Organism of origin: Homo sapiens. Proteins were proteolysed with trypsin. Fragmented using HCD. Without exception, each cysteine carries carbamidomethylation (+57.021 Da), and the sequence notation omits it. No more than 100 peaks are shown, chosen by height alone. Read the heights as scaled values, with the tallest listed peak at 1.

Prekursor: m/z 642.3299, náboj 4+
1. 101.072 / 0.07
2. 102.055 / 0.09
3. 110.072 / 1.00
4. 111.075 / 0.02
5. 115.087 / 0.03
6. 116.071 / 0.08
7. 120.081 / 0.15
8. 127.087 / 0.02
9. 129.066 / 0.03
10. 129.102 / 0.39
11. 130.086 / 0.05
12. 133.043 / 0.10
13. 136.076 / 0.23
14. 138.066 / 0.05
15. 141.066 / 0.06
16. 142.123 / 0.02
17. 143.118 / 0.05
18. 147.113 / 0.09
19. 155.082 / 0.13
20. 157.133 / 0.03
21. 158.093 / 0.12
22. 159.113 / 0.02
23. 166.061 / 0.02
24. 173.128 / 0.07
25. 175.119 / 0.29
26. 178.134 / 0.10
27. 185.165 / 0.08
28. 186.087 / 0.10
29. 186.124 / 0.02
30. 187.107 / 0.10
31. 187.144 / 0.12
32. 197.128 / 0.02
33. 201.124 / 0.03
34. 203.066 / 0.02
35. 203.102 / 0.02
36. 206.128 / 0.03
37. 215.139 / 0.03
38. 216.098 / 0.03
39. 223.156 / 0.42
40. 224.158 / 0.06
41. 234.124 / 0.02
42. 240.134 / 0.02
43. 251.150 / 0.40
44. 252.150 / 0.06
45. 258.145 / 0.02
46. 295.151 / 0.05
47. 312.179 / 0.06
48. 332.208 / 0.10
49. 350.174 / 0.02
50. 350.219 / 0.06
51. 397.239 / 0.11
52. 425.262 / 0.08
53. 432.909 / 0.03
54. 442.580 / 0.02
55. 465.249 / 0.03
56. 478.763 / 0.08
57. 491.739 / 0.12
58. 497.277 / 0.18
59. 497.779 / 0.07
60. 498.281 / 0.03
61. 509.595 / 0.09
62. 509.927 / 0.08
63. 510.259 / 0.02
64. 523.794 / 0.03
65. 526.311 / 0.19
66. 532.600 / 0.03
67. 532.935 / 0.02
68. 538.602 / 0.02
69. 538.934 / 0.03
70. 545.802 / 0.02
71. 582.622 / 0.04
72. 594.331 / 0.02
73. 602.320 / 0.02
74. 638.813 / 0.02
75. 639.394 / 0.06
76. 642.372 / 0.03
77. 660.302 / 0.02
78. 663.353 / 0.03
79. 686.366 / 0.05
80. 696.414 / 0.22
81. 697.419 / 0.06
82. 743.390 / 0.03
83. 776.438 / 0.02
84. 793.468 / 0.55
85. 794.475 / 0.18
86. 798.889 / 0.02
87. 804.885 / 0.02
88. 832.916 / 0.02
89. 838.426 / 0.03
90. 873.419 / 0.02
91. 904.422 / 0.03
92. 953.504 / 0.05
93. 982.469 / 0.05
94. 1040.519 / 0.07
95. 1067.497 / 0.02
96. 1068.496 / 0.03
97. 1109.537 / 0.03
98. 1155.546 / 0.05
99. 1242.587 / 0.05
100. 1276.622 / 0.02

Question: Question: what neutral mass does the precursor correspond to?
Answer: The value is 2565.290 Da, the product of (m/z − 1.00728) and 4.

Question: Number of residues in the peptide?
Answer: Residues: 23.

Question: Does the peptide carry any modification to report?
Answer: None to report.

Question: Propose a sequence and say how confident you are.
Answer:
* HLVSLTERGPPHSDSCPGLTLHR | very high, 99%

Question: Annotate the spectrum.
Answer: immonium E (102.055); immonium H (110.072); immonium H 13C (111.075); internal GP-28 (127.087); immonium C(cam) (133.043); internal GP (155.082); y1-17 (158.093); internal VS-28 (159.113); internal SL-28 (173.128); y1 (175.119); internal VS (187.107); internal LT-28 (187.144); internal LT-18 (197.128); internal SL (201.124); internal SD (203.066); internal LT (215.139); a2 (223.156); a2 13C (224.158); b2 (251.150); y2-17 (295.151); y2 (312.179); b3-18 (332.208); b3 (350.219); y7(2+) (397.239); y3 (425.262); b9(2+) (497.277); b9(2+) 13C (497.779); b9(2+) 13C2 (498.281); b14(3+) (509.595); b14(3+) 13C (509.927); b14(3+) 13C2 (510.259); y4 (526.311); b15(3+) (538.602); b15(3+) 13C (538.934); b10(2+) (545.802); b11(2+) (594.331); y5 (639.394); y6 (696.414); y6 13C (697.419); y7-17 (776.438); y7 (793.468); y7 13C (794.475); b15-17(2+) (798.889); y8 (953.504); y9 (1040.519); y10 (1155.546); y11 (1242.587)

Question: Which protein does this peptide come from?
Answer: Dual specificity protein phosphatase 23 (DUSP23, Q9BVJ7), residues 38 to 60.

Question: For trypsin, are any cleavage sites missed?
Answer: The peptide has 1, after R8.

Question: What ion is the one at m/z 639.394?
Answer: Peak m/z 639.394 -> y5: the last 5 residues (LTLHR), charge 1+.

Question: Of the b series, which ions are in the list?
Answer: b2, b3, b9, b10, b11, b14 and b15.